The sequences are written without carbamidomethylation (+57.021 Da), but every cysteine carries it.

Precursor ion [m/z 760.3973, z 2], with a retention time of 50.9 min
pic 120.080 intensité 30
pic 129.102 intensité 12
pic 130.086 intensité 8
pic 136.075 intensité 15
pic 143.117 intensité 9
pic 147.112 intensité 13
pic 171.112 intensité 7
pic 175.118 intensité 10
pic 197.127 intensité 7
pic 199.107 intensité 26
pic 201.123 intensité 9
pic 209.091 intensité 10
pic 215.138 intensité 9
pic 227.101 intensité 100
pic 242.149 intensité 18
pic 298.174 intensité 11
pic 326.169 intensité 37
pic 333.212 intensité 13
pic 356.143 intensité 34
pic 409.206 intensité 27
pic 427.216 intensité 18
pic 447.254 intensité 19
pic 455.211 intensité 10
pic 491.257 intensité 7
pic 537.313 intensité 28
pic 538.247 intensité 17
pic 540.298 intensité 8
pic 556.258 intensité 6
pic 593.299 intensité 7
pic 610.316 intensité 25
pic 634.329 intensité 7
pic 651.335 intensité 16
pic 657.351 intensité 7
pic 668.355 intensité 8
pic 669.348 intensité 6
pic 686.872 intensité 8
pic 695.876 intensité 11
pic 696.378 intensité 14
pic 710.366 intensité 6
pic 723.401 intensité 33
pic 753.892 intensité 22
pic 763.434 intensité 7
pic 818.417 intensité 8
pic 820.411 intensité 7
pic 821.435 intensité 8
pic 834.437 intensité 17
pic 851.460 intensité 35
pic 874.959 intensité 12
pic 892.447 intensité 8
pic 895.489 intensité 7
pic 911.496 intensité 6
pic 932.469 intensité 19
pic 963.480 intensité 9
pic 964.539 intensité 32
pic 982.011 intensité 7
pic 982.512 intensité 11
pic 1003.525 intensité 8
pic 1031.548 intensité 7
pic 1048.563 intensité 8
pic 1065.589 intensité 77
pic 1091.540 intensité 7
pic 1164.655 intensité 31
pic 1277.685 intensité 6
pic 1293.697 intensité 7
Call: [Acetyl]-SPEVTLQLYNSVK (0.99)
PTMs: acetylation on the N-terminus
Chemical formula: C68H110N16O23
Monoisotopic mass: 1518.7930 Da
Protein match: Interleukin-12 receptor subunit beta-1 (IL12RB1, P42701)
Protein positions: 126-138
Species: Homo sapiens
Order not fixed by the main ion series: S11-V12
Fragment assignments: 147.112 is y1; 333.212 is y3; 447.254 is y4; 610.316 is y5; 723.401 is y6; 851.460 is y7; 964.539 is y8; 1065.589 is y9; 1164.655 is y10; 1293.697 is y11; 695.876 is y12++; 227.101 is b2; 356.143 is b3; 455.211 is b4; 556.258 is b5; 669.348 is b6; 129.102 is y1-H2O; 130.086 is y1-NH3; 834.437 is y7-NH3; 1048.563 is y9-NH3; 686.872 is y12-H2O++; 209.091 is b2-H2O; 538.247 is b5-H2O; 651.335 is b6-H2O; 199.107 is a2; 427.216 is a4; 197.127 is internal-TL-H2O; 201.123 is internal-VT; 215.138 is internal-TL; 242.149 is internal-LQ; 326.169 is internal-PEV; 540.298 is internal-PEVTL; 668.355 is internal-PEVTLQ; 136.075 is imm Y; 696.378 is y12++ isotope

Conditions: This one is from Homo sapiens. Cleaved with trypsin. These are HCD spectra.